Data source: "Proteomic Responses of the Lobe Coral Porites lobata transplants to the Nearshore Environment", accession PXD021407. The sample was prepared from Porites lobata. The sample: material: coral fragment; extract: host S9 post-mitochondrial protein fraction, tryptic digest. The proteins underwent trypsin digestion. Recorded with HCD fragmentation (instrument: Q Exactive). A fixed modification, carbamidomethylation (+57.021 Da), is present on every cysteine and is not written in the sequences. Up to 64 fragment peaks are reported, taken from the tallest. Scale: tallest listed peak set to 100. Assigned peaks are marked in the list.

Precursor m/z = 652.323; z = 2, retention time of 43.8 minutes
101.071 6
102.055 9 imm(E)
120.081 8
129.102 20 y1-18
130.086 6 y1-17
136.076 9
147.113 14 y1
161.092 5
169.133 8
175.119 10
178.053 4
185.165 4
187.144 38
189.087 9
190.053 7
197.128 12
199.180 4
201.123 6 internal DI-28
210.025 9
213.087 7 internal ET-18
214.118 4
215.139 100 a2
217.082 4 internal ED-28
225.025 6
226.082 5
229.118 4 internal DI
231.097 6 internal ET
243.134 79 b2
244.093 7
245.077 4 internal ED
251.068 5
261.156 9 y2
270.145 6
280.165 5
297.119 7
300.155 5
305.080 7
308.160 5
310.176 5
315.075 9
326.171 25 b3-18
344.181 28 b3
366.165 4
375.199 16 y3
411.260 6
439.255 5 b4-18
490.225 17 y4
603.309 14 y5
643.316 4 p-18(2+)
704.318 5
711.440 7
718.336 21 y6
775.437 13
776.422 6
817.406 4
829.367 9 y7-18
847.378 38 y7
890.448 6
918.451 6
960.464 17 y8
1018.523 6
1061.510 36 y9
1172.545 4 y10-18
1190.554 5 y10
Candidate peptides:
1) IETIEDIDNNK 0.99
PTMs: none | Formula: C54H90N14O23 | Calculated monoisotopic mass: 1302.6303 Da | Explained intensity: 65% | Bond coverage: 10 of 10 | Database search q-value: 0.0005 | Order not fixed by the main ion series: none